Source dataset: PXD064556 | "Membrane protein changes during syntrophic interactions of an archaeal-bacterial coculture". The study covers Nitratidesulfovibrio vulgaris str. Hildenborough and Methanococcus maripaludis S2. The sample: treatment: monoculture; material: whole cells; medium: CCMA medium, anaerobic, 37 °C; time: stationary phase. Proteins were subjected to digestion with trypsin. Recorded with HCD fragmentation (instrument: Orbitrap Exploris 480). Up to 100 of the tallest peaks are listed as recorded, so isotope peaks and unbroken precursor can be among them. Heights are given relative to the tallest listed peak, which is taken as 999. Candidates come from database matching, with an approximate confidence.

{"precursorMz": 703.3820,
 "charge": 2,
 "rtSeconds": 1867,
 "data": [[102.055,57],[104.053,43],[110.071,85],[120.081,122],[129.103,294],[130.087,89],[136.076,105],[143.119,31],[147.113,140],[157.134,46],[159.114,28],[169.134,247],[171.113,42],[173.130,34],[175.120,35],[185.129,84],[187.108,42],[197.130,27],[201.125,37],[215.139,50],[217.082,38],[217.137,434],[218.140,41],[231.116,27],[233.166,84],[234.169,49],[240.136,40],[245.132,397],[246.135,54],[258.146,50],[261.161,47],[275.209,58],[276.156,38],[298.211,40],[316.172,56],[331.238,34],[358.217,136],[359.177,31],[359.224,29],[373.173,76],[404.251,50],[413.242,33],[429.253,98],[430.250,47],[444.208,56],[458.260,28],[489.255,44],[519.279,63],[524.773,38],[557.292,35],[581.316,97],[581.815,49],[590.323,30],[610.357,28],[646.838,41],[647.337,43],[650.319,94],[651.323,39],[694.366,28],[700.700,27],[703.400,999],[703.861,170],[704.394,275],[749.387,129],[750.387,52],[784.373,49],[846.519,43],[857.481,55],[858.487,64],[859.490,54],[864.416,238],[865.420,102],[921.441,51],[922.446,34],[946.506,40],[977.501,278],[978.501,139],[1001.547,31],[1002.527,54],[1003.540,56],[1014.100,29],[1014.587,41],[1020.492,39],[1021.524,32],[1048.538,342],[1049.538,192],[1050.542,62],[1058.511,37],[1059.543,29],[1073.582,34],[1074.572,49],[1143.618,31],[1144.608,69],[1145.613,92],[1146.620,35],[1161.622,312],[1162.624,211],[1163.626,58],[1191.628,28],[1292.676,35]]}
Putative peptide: LMLALDVMDEKK
Confidence in the match: very high
Next best: none found
Modifications: none; Theoretical neutral mass: 1404.7357 Da; Precursor mass error: +9.8 ppm; Backbone bonds with an ion: 11 of 11; Source protein: Orotidine 5'-phosphate decarboxylase (pyrF, Q6LZM2); Protein positions: 9-20; Precursor neutral mass: 1404.749 Da; Residues whose order the peaks leave open: none
Identified fragments: 102.055 (Imm-E) | 104.053 (Imm-M) | 129.103 (y1-H2O) | 130.087 (y1-NH3) | 147.113 (y1) | 157.134 (LA-CO internal) | 185.129 (LA internal) | 217.137 (a2) | 218.140 (a2 iso1) | 231.116 (VM internal) | 240.136 (EK-H2O internal) | 245.132 (b2) | 246.135 (b2 iso1) | 258.146 (EK internal) | 275.209 (y2) | 298.211 (LAL internal) | 316.172 (MLA internal) | 358.217 (b3) | 373.173 (DEK internal) | 404.251 (y3) | 413.242 (LALD internal) | 429.253 (b4) | 489.255 (y8²⁺) | 519.279 (y4) | 524.773 (y9²⁺) | 581.316 (y10²⁺) | 581.815 (y10²⁺ iso1) | 646.838 (y11²⁺) | 647.337 (y11²⁺ iso1) | 650.319 (y5) | 651.323 (y5 iso1) | 694.366 (prec-H2O²⁺) | 749.387 (y6) | 750.387 (y6 iso1) | 864.416 (y7) | 865.420 (y7 iso1) | 977.501 (y8) | 978.501 (y8 iso1) | 1048.538 (y9) | 1049.538 (y9 iso1) | 1050.542 (y9 iso2) | 1143.618 (y10-H2O) | 1161.622 (y10) | 1162.624 (y10 iso1) | 1163.626 (y10 iso2)